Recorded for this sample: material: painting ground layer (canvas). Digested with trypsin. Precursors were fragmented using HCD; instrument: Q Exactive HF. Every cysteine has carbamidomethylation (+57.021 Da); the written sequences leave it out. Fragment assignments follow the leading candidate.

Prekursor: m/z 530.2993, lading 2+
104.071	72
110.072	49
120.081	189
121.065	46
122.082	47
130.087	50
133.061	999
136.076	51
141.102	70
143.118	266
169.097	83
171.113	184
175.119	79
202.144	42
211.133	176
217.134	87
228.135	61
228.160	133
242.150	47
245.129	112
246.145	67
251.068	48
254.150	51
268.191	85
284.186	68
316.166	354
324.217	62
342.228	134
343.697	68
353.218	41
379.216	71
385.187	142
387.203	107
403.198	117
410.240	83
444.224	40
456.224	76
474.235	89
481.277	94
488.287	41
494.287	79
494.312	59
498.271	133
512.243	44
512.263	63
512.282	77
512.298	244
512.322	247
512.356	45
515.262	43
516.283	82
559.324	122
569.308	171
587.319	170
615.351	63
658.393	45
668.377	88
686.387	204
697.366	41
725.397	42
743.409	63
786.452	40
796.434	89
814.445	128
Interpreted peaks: y(2)+ (133.061), y(3)+ (246.145), b(2)+ (169.097), b(3)+ (316.166), b(4)+ (387.203), b(5)+ (474.235), b(6)+ (587.319), b(7)+ (686.387), b(9)+ (814.445), y(3)-H2O+ (228.135), b(5)-H2O+ (456.224), b(6)-H2O+ (569.308), b(7)-H2O+ (668.377), b(9)-H2O+ (796.434), a(2)+ (141.102), a(6)+ (559.324), a(7)+ (658.393), a(9)+ (786.452), VA-CO internal (143.118), VA internal (171.113), PF-CO internal (217.134), AGI internal (242.150), PF internal (245.129), PFAS internal (403.198), PFASI internal (516.283), PFASIV internal (615.351), immonium F (120.081)
Interpretation: APFASIVAGIGG 98%
Molecular formula: C49H78N12O14
Explained intensity: 58%
Order not fixed by the main ion series: A1-P2, A8-G9